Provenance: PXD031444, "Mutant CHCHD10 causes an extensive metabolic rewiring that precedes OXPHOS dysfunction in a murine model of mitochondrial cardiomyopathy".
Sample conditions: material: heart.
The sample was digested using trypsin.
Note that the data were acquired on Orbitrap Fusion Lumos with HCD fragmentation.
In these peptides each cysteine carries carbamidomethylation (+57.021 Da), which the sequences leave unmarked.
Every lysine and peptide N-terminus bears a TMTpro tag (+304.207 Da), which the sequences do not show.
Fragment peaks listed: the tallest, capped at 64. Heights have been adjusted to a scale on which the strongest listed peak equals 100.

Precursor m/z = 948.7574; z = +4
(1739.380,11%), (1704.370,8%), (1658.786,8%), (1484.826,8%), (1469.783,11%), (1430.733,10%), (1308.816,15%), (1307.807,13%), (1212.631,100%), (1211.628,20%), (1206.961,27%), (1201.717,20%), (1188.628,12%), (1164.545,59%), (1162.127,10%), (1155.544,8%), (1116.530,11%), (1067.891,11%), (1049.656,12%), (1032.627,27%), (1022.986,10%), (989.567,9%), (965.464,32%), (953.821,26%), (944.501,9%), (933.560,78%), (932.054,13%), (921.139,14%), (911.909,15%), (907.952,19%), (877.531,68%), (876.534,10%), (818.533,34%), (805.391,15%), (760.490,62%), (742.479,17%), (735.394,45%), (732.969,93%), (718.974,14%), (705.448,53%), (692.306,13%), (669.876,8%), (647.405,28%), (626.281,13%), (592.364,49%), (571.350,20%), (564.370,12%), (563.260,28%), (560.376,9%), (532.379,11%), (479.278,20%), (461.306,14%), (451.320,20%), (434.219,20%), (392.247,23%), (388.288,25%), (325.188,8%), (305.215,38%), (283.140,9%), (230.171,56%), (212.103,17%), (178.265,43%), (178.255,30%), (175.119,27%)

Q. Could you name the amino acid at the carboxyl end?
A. R = arginine.

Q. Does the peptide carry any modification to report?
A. No.

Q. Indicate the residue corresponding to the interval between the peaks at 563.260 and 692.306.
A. The residue matching the gap of 129.046 is glutamate (E), residue mass 129.043.

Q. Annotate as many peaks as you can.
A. 175.12 -> y1, 305.22 -> intact tag, 392.25 -> b1, 434.22 -> y3, 479.28 -> b2, 532.38 -> int VK, 563.26 -> y4, 564.37 -> a3, 592.36 -> b3, 647.41 -> int DVK, 669.88 -> y8^2, 692.31 -> y5, 705.45 -> b4, 732.97 -> b8^2, 735.39 -> y9^2, 760.49 -> int LDVK, 805.39 -> y6, 818.53 -> b5, 907.95 -> y12^2, 932.05 -> b11^2, 933.56 -> b6, 944.50 -> prec-17^4, 953.82 -> y18^3, 965.46 -> y13^2, 989.57 -> b12^2, 1022.99 -> y14^2, 1032.63 -> b7, 1155.54 -> y16-18^2, 1162.13 -> b15^2, 1164.55 -> y16^2, 1469.78 -> y9

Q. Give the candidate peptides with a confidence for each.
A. SSILLDVKPWDDETDMTKLEECVR (0.99)

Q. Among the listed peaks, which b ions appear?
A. b1, b2, b3, b4, b5, b6, b7, b8, b11, b12 and b15.

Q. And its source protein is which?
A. Elongation factor 1-beta (Eef1b, O70251), residues 140 to 163; it is shared, with other genes numbering 1.

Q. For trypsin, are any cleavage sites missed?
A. It contains 1, located after K18.